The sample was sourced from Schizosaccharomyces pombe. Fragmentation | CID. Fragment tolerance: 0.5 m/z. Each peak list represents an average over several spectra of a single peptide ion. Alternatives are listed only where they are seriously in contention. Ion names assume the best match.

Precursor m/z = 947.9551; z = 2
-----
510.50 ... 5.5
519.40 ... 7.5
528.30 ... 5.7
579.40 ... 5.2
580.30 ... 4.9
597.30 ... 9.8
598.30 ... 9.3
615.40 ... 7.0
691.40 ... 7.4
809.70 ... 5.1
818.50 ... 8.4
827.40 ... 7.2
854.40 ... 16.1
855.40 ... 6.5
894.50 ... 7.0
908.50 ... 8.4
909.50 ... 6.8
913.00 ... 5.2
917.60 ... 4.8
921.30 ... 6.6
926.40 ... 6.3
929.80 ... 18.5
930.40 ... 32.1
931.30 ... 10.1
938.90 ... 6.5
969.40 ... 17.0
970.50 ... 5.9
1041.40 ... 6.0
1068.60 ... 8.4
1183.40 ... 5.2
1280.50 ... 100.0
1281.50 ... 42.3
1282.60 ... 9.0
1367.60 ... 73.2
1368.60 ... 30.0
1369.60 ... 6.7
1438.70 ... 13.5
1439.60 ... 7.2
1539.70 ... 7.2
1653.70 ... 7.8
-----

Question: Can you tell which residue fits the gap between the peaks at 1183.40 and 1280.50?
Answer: The separation is 97.10, consistent with proline (P) at residue mass 97.05.

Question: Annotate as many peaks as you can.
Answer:
- 519.40: y5
- 691.40: y7 +GD
- 854.40: y8 +Y
- 969.40: y9 +D
- 1068.60: y10 +V
- 1183.40: y11 +D
- 1280.50: y12 +P
- 1367.60: y13 +S
- 1438.70: y14 +A
- 1539.70: y15 +T
- 1653.70: y16 +N
- 528.30: b5
- 615.40: b6 +S
- 827.40: b8 +PD
- 926.40: b9 +V
- 1041.40: b10 +D
- 818.50: y16-H2O++
- 597.30: b6-H2O
- 908.50: b9-H2O
- 938.90: p-H2O++
- 855.40: y8 iso1
- 970.50: y9 iso1
- 1281.50: y12 iso1
- 1368.60: y13 iso1
- 1439.60: y14 iso1

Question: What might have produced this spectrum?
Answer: LQNTASPDVDYGDTASLK [0.99]

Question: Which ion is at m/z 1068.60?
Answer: Identity of m/z 1068.60: y10 - the last 10 residues (VDYGDTASLK), charge 1+.